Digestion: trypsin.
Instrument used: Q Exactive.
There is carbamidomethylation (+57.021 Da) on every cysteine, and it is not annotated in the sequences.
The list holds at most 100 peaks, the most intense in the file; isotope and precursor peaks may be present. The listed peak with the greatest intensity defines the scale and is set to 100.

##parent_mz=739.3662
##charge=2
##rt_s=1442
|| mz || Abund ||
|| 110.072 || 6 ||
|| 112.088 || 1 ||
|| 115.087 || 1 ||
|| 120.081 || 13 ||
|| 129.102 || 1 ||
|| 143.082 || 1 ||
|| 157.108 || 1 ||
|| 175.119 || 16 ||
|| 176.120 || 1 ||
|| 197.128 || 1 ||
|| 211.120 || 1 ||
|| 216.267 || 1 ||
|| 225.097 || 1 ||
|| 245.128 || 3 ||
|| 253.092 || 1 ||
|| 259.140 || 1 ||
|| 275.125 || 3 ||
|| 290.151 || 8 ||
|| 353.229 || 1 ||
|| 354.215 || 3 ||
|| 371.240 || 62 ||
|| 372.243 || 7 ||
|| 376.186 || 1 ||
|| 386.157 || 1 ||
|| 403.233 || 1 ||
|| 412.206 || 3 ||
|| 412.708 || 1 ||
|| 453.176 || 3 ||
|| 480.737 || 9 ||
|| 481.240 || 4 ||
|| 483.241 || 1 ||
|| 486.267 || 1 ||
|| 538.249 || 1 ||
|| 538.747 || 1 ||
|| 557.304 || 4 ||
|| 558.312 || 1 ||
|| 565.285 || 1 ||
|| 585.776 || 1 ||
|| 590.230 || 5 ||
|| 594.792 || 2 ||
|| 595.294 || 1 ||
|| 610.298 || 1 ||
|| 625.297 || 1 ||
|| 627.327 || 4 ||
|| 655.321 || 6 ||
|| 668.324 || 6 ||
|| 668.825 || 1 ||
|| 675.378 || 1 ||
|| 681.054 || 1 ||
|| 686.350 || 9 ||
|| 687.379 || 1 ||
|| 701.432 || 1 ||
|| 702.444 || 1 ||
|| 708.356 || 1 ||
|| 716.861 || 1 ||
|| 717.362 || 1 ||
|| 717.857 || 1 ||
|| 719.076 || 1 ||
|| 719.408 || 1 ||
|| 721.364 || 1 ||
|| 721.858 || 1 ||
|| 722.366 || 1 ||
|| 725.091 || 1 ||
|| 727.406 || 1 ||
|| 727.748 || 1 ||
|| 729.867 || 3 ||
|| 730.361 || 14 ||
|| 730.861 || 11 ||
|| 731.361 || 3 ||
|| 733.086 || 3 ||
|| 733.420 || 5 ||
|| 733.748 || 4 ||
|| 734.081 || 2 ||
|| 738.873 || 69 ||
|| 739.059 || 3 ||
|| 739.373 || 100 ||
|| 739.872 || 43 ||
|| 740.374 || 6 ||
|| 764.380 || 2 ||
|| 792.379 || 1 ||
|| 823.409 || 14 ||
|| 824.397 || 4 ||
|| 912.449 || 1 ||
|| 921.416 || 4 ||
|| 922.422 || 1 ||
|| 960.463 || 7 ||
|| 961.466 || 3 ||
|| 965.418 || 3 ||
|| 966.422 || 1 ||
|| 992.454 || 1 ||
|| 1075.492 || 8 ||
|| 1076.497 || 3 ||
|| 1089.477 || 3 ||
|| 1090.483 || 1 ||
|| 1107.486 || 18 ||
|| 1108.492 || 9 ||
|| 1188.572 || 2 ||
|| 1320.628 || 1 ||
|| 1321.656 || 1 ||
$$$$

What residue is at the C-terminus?
It is arginine (R).

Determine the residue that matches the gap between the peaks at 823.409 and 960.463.
A residue mass of 137.059, that of histidine (H), matches the observed gap of 137.054.

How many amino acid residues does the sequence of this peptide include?
The peptide is 13 residues long.

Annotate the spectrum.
{"371.240": "y3", "1107.486": "b10", "175.119": "y1", "730.361": "parent-H2O²⁺", "823.409": "y7", "120.081": "Imm-F", "730.861": "parent-H2O²⁺ M+1", "480.737": "y8²⁺", "686.350": "y6", "1108.492": "b10 M+1", "290.151": "b3", "1075.492": "y9", "960.463": "y8", "372.243": "y3 M+1", "110.072": "Imm-H", "668.324": "y11²⁺", "655.321": "b6", "557.304": "y5", "921.416": "b8", "627.327": "a6", "481.240": "y8²⁺ M+1", "731.361": "parent-H2O²⁺ M+2", "1089.477": "b10-H2O", "412.206": "y7²⁺", "961.466": "y8 M+1", "354.215": "y3-NH3", "275.125": "int HH", "1076.497": "y9 M+1", "453.176": "int HEAD", "1188.572": "y10", "594.792": "y10²⁺", "764.380": "a7", "143.082": "b2", "115.087": "a2", "792.379": "b7", "1090.483": "b10-H2O M+1", "376.186": "int FLD", "668.825": "y11²⁺ M+1", "595.294": "y10²⁺ M+1", "486.267": "y4", "992.454": "b9", "538.249": "y9²⁺", "157.108": "y1-H2O", "922.422": "b8 M+1", "412.708": "y7²⁺ M+1", "253.092": "int DH", "403.233": "b4", "353.229": "y3-H2O", "197.128": "int PV", "538.747": "y9²⁺ M+1", "558.312": "y5 M+1", "112.088": "Imm-R-NH3", "225.097": "int DH-CO", "176.120": "y1 M+1"}

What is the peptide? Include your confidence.
1) AAFLDHHEADPVR (0.99)

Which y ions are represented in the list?
y1, y3, y4, y5, y6, y7, y8, y9, y10 and y11.

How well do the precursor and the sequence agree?
Error in ppm: +4.6 (calculated m/z 739.3628).